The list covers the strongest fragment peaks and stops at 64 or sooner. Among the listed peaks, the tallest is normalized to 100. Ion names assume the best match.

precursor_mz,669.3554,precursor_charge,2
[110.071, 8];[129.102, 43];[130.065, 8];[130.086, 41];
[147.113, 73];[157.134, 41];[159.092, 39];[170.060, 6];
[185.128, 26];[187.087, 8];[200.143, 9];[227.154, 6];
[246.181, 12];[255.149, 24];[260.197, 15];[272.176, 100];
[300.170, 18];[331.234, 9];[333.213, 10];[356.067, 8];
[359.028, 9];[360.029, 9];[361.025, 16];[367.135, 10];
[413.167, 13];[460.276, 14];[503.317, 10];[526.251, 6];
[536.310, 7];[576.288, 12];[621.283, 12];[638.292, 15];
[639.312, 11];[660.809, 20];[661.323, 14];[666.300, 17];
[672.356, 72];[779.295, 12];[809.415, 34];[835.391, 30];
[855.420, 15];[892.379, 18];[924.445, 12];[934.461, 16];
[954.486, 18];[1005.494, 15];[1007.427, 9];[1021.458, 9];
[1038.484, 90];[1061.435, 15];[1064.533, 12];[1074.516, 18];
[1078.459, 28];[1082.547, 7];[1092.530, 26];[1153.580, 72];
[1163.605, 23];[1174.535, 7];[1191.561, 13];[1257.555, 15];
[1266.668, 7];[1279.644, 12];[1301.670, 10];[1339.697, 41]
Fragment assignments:
mz,ion
147.113,y(1)
246.181,y(2)
333.213,y(3)
503.317,y(5)
855.420,y(8)
954.486,y(9)
1082.547,y(10)
1153.580,y(11)
1266.668,y(12)
185.128,b(2)
835.391,b(8)
934.461,b(9)
1005.494,b(10)
1092.530,b(11)
129.102,y(1)-H2O
130.086,y(1)-NH3
1064.533,y(10)-H2O
1074.516,b(11)-H2O
157.134,a(2)
Candidates, best first:
* AIAQVQSDVASVK with a sodium ion in place of a proton (+21.982 Da) (unlocalised), probability 0.90
Protein match: Uncharacterized protein (NVIE_1457, A0A060HQ44)
Location: 198-210
Protein's organism: Nitrososphaera viennensis

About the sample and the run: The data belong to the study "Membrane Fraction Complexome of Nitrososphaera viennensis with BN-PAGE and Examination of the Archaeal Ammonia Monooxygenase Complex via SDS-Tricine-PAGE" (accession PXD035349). The sample derives from Nitrososphaera viennensis EN76. Membrane fractions were isolated by ultracentrifugation, solubilised with DDM and separated by 3-12% BN-PAGE or 15% SDS-Tricine-PAGE. Gel bands were reduced, alkylated and digested with trypsin, chymotrypsin or GluC, then desalted on C18 StageTips. Analysis by nanoLC-MS/MS on a Q Exactive HF-X with HCD. Conditions of this sample: strain: EN76; material: membrane fraction; medium: freshwater medium with ammonium chloride and pyruvate; setting: continuous bioreactor culture; extract: n-dodecyl-beta-D-maltoside solubilised membrane proteins, gel bands. Digestion was done with trypsin. Multiply charged fragments may be listed at their singly charged m/z, since the data were charge-deconvoluted.